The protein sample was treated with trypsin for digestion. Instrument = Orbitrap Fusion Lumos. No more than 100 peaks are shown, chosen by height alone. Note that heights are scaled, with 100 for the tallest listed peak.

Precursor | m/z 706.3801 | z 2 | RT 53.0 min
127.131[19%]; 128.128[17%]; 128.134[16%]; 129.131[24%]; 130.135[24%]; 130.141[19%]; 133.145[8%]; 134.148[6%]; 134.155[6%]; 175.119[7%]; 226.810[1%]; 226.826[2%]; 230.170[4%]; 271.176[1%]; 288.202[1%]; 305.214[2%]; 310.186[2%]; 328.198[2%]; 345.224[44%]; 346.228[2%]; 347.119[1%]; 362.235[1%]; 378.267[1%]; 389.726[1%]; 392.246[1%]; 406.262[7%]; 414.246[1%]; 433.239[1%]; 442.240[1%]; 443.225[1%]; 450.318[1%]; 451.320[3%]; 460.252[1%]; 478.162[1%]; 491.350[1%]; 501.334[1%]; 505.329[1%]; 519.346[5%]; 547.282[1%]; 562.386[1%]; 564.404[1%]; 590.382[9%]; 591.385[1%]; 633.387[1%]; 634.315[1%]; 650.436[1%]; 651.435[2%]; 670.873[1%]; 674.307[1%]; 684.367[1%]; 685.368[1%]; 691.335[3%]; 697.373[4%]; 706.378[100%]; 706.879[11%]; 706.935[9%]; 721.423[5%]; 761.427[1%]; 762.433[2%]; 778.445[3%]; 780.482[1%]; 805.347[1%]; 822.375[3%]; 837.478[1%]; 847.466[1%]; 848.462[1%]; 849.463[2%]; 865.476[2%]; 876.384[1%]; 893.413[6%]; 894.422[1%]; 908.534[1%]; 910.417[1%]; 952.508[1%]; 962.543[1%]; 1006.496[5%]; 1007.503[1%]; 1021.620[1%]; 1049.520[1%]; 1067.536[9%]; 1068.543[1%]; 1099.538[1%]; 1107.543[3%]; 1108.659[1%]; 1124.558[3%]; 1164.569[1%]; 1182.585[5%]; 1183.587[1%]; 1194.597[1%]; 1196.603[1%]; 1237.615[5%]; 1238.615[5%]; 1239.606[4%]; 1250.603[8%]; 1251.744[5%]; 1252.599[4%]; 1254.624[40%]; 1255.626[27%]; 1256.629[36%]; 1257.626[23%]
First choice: [TMTpro]-TIAMGSSDGLR
Match probability: 0.99
Mods: a TMTpro tag on the N-terminus
Molecular formula: C52[13C]7H103N15[15N]2O20S
Mass error: -0.4 ppm
Intensity explained: 65%
Matched peaks: reporter ion (127.131), reporter ion (128.128), reporter ion (128.134), reporter ion (129.131), reporter ion (130.135), reporter ion (130.141), reporter ion (133.145), reporter ion (134.148), reporter ion (134.155), y1 (175.119), y2-NH3 (271.176), y2 (288.202), cleaved tag (305.214), y3-NH3 (328.198), y3 (345.224), y3 13C (346.228), int(GSSD) (347.119), a1 (378.267), b1 (406.262), y4-H2O (442.240), y4-NH3 (443.225), y4 (460.252), a2 (491.350), b2-H2O (501.334), b2 (519.346), y5 (547.282), a3 (562.386), b3 (590.382), b3 13C (591.385), y6 (634.315), y7-NH3 (674.307), y7 (691.335), precursor-H2O^2+ (697.373), precursor^2+ (706.378), precursor^2+ 13C (706.879), b4 (721.423), b5 (778.445), y8-NH3 (805.347), y8 (822.375), a6 (837.478), b6-H2O (847.466), b6 (865.476), y9-NH3 (876.384), y9 (893.413), y9 13C (894.422), b7 (952.508), y10 (1006.496), y10 13C (1007.503), b8-H2O (1049.520), b8 (1067.536), b8 13C (1068.543), b9 (1124.558)
Apparently also in the isolation window: [TMTpro]-SIQESIK[TMTpro] [z=2] - y1 (451.320), b2 (505.329), y2 (564.404), b3 (633.387), y3 (651.435), b4 (762.433), y4 (780.482), b5 (849.463), y5 (908.534), b6 (962.543), y6 (1021.620)